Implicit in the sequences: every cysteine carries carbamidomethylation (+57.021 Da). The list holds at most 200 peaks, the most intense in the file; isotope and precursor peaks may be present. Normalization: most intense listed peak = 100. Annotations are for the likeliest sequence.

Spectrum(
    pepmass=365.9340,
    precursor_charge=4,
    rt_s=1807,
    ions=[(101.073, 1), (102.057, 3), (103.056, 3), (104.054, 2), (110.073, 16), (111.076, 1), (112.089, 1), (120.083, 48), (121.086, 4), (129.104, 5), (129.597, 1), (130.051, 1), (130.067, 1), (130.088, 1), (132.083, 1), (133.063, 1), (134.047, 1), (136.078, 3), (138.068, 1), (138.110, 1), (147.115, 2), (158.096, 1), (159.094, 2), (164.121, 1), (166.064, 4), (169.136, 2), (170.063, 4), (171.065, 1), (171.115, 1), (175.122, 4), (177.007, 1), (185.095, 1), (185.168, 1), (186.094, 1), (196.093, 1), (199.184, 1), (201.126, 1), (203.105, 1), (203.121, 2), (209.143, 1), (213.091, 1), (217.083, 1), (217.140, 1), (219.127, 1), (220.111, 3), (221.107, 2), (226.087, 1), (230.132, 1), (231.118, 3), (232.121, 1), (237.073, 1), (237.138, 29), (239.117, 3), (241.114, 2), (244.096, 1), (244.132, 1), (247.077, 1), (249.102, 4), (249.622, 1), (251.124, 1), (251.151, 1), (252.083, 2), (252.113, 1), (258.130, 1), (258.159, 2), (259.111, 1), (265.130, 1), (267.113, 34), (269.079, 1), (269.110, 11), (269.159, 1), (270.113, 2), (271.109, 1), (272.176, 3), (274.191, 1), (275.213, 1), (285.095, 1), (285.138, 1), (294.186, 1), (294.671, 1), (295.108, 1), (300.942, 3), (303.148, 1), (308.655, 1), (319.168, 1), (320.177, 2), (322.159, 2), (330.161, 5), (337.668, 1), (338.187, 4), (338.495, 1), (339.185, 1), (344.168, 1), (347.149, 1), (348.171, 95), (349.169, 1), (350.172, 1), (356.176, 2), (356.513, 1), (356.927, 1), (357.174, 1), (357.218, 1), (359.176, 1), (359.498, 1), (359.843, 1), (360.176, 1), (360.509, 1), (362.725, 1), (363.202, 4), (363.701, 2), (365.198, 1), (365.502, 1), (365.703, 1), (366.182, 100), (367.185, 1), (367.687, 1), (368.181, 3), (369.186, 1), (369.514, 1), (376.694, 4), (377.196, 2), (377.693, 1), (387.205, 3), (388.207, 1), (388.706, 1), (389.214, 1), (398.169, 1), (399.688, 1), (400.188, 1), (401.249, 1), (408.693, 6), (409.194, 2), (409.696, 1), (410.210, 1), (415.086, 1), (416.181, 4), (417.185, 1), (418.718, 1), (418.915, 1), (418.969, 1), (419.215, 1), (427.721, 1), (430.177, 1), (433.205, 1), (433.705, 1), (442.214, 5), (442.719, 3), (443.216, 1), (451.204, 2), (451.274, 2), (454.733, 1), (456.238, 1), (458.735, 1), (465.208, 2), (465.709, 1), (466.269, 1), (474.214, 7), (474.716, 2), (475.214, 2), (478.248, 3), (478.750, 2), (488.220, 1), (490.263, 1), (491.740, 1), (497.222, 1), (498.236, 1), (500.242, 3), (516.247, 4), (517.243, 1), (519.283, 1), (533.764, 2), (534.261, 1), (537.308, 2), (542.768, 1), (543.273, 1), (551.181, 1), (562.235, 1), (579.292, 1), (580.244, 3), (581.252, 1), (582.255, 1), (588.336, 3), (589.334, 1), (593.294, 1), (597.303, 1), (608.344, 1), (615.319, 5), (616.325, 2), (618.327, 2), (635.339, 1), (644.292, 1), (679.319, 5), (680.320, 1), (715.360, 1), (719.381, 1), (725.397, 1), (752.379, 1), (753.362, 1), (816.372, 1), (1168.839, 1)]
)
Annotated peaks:
  175.122 y1
  338.187 y2
  451.274 y3
  588.336 y4
  294.671 y4++
  725.397 y5
  363.202 y5++
  427.721 y6++
  478.248 y7++
  319.168 y7+++
  542.768 y8++
  593.294 y9++
  158.096 y1-NH3
  320.177 y2-H2O
  418.718 y6-H2O++
  419.215 y6-NH3++
  533.764 y8-H2O++
  258.130 b2-H2O
  259.111 b2-NH3
  359.176 b3-H2O
  488.220 b4-H2O
  101.073 a1
  102.057 Imm-E
  110.073 Imm-H
  112.089 Imm-R-NH3
  120.083 Imm-F
  136.078 Imm-Y
  111.076 Imm-H isotope
  121.086 Imm-F isotope
  363.701 y5++ isotope
  478.750 y7++ isotope
  534.261 y8-H2O++ isotope
  543.273 y8++ isotope
  589.334 y4 isotope
Top hit: QFTETEHHLYR
Confidence in the match: high, 99%
Mods: none; Formula: C65H93N19O20; Theoretical neutral mass: 1459.6844 Da; Error: +15.3 ppm; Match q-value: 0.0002; Observed mass: 1459.707 Da
Probable co-eluting peptide: FMHVEEM[Oxidation]R, 3+, precursor 365.50. Ions: y2 322.159, b3 416.181, y3 451.204, b5 644.292, y5 679.319

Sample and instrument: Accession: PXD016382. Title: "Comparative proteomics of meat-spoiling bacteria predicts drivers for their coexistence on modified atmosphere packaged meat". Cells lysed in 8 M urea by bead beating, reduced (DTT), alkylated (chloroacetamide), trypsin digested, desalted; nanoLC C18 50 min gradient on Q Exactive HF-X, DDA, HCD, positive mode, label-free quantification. The sample: material: bacterial cells; medium: meat simulation medium; time: exponential growth phase. Protein digestion was performed with trypsin. Measured on Q Exactive HF-X (HCD).